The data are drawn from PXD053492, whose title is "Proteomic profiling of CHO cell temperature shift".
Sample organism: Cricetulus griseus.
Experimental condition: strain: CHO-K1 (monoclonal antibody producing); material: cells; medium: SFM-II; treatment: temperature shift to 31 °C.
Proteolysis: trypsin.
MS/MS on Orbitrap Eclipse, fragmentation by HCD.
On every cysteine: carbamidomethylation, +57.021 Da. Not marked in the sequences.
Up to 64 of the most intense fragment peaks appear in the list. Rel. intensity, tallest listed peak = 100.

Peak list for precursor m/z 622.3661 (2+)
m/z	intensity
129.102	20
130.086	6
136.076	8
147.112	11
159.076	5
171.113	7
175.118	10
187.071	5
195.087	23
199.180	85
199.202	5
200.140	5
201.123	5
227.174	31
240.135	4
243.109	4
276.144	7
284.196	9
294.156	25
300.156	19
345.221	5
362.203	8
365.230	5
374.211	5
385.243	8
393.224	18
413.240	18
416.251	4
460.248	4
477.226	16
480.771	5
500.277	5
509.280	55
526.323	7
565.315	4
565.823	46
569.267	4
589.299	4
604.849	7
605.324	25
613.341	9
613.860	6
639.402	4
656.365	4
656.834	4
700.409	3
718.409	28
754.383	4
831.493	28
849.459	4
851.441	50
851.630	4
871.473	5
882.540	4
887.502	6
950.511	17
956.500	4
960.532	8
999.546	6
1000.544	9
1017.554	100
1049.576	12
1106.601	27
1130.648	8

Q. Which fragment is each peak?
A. y1 +K at 147.112; y3 +NT at 362.203; y4 +D at 477.226; y5 +K at 605.324; y6 +L at 718.409; y7 +L at 831.493; y7(2+) at 416.251; y8 +E at 960.532; y8(2+) at 480.771; y9 +G at 1017.554; y9(2+) at 509.280; y10 +L at 1130.648; y10(2+) at 565.823; b2 +LL at 227.174; b3 +G at 284.196; b4 +E at 413.240; b5 +L at 526.323; b6 +L at 639.402; b8 +KD at 882.540; y1-H2O at 129.102; y1-NH3 at 130.086; y5-H2O(2+) at 294.156; y9-H2O at 999.546; y9-H2O(2+) at 500.277; a2 at 199.180; a4 at 385.243; precursor-NH3(2+) at 613.860; int GE-CO at 159.076; int LG at 171.113; int GE at 187.071; int LGE at 300.156

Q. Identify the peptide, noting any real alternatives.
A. LLGELLKDNTK
Match probability: 99%